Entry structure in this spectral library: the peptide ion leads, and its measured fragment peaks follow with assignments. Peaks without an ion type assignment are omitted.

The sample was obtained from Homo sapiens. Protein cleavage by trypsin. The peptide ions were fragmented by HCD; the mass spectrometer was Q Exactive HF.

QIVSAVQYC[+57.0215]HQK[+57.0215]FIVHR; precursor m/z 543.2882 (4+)
984.566|22 "y7+"
915.465|37 "y14++"
871.948|18 "y13++"
856.511|25 "y6+"
836.427|37 "y12++"
786.894|46 "y11++"
778.381|100 "y11-NH3++"
722.867|84 "y10++"
671.396|42 "y5+"
641.333|47 "y9++"
632.825|6 "y9-NH3++"
589.213|6 "int. QYC[+57.0215]H"
580.346|20 "b6-H2O+"
561.321|39 "y8++"
524.329|32 "y4+"
484.271|6 "y7-NH3++"
481.275|58 "b5-H2O+"
411.245|50 "y3+"
410.240|11 "b4-H2O+"
323.206|11 "b3-H2O+"
312.178|26 "y2+"
258.144|8 "int. VSA"
242.149|7 "b2+"
240.134|20 "int. VSA-H2O"
228.134|20 "int. VQ"
225.123|6 "b2-NH3+"
224.139|21 "b2-H2O+"
214.155|51 "a2+"
175.119|49 "y1+"
159.076|23 "int. SA"
Estimated probability: 90%

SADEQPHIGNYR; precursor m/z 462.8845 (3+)
984.503|1 "y8+"
856.442|53 "y7+"
839.414|4 "y7-NH3+"
759.388|16 "y6+"
650.308|5 "y11++"
622.331|27 "y5+"
614.789|13 "y10++"
606.277|5 "y10-NH3++"
605.785|1 "y10-H2O++"
557.277|4 "y9++"
548.270|6 "y9-H2O++"
509.246|34 "y4+"
484.244|14 "y8-NH3++"
452.229|1 "y3+"
444.173|1 "int. ADEQ"
428.724|40 "y7++"
380.197|18 "y6++"
373.136|4 "int. DEQ"
355.124|1 "int. DEQ-H2O"
348.202|3 "int. PHI"
338.182|2 "y2+"
321.158|2 "y2-NH3+"
316.116|2 "int. ADE"
274.103|4 "b3+"
258.109|3 "int. EQ"
251.150|1 "int. HI"
245.076|14 "int. DE"
240.098|3 "int. EQ-H2O"
235.119|18 "int. PH"
223.156|1 "int. HI-CO"
217.082|10 "int. DE-CO"
207.124|7 "int. PH-CO"
187.071|4 "int. AD"
175.119|7 "y1+"
159.076|28 "b2+"
141.066|2 "b2-H2O+"
136.076|1 "imm(Y)"
131.081|100 "a2+"
110.071|6 "imm(H)"
102.055|4 "imm(E)"
101.071|18 "imm(Q)"
Estimated probability: 99%

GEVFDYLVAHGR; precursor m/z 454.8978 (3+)
930.476|34 "y8+"
815.453|24 "y7+"
652.387|55 "y6+"
539.306|94 "y5+"
465.745|9 "y8++"
440.235|92 "y4+"
426.168|15 "int. FDY"
408.233|9 "y7++"
392.180|9 "int. DYL"
369.198|33 "y3+"
362.171|8 "int. VFD"
326.700|8 "y6++"
279.098|11 "int. DY"
263.103|25 "int. FD"
251.102|16 "int. DY-CO"
247.142|8 "int. VF"
235.108|14 "int. FD-CO"
232.140|12 "y2+"
229.118|54 "int. EV"
219.149|27 "int. VF-CO"
201.123|9 "int. EV-CO"
187.071|100 "b2+"
159.077|74 "a2+"
136.076|66 "imm(Y)"
120.081|80 "imm(F)"
102.056|27 "imm(E)"
Estimated probability: 99%